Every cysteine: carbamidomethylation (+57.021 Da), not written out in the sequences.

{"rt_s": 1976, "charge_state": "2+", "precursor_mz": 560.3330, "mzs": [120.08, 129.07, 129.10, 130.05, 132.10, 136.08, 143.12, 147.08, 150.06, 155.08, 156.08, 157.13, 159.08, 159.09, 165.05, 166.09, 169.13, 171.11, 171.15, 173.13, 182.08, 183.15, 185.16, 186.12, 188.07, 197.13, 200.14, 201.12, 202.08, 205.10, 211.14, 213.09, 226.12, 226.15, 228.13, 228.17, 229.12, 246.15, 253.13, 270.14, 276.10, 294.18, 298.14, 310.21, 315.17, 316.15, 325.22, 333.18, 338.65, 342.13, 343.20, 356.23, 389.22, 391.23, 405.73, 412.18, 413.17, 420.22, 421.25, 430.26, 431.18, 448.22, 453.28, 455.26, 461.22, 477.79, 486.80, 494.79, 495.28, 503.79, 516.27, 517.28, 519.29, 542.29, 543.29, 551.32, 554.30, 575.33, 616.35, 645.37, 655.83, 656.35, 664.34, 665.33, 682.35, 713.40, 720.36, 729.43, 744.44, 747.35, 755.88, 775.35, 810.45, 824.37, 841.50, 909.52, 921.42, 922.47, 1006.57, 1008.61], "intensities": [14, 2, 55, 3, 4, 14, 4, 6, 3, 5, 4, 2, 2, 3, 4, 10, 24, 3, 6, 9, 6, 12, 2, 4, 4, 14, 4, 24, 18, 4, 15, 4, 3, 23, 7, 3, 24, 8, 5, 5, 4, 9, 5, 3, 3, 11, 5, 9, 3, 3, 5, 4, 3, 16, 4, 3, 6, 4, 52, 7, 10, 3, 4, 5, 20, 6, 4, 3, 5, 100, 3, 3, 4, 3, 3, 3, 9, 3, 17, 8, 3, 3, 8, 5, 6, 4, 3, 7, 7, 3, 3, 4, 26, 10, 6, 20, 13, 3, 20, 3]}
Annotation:
503.79 y8(2+)
810.45 y6
909.52 y7
1006.57 y8
616.35 int PVKQY
391.23 y3
211.14 b2
120.08 immonium F
136.08 immonium Y
183.15 a2
166.09 y1
554.30 y4
294.18 y2
729.43 b6
682.35 y5
477.79 b8(2+)
455.26 y7(2+)
665.33 y5-NH3
325.22 int PVK
420.22 int KQY
713.40 int PVKQYP
405.73 y6(2+)
356.23 int VKQ
519.29 int VKQY
453.28 int PVKQ
389.22 int YPK
310.21 b3
517.28 int KQYP
551.32 precursor-H2O(2+)
Rank 1: IPVKQYPKF, confident, 99%
PTMs: none
Theoretical neutral mass: 1118.6488 Da
Mass error: +2.3 ppm
Intensity explained: 39%
Cleavages seen: 8 of 8
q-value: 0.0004
Residues the ladder does not order: none

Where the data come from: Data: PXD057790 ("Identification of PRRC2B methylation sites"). Species: Homo sapiens. The study asks whether arginines in the RG-rich regions of the human RNA-binding protein PRRC2B are methylated. HA-tagged PRRC2B was immunoprecipitated from transfected HEK 293T cells, digested with chymotrypsin and analysed by LC-MS/MS to map methylated arginines. The sample: strain: HEK 293T; extract: chymotrypsin digest. Protein cleavage by chymotrypsin. Run on Q Exactive, fragmented with HCD.